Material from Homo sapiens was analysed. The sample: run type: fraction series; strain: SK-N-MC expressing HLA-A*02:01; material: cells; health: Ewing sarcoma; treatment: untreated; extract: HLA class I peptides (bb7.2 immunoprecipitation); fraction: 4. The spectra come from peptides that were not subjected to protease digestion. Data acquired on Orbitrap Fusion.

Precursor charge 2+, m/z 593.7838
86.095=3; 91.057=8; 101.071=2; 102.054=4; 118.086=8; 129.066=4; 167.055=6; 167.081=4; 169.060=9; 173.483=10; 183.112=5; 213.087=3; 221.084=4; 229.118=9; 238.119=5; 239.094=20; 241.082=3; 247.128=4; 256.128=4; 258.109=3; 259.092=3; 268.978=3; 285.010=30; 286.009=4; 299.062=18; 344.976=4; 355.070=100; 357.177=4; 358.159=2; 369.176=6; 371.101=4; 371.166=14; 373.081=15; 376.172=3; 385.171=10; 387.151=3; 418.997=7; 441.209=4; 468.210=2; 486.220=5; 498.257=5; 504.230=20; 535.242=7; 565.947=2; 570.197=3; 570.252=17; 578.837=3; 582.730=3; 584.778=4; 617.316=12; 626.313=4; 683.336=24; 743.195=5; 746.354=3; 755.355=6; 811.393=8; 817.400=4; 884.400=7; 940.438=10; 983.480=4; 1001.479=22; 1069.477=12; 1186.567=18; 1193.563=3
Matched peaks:
m/z 683.336: b7
m/z 1001.479: y9
m/z 504.230: y4
m/z 570.252: b6
m/z 617.316: y5
m/z 1069.477: b10
m/z 385.171: PSAE internal
m/z 940.438: b9
m/z 229.118: y2-H2O
m/z 169.060: b2-NH3
m/z 118.086: y1
m/z 811.393: b8
m/z 486.220: y4-H2O
m/z 238.119: PSA-H2O internal
m/z 498.257: PSAEI internal
m/z 584.778: precursor-H2O^2
m/z 817.400: y7
m/z 626.313: PSAEIQ internal
m/z 102.054: imm(E)
m/z 256.128: PSA internal
m/z 247.128: y2
m/z 441.209: b5
m/z 86.095: imm(L/I)
m/z 376.172: y3
m/z 387.151: QEE internal
m/z 746.354: y6
m/z 101.071: imm(Q)
m/z 358.159: y3-H2O
Candidate: GQPSAEIQEEV (99%)
Monoisotopic mass: 1185.5513 Da; Error: +1.4 ppm; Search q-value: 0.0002; Source protein: Inactive tyrosine-protein kinase 7 (PTK7, Q13308); Residues the ladder does not order: G1-Q2, P3-S4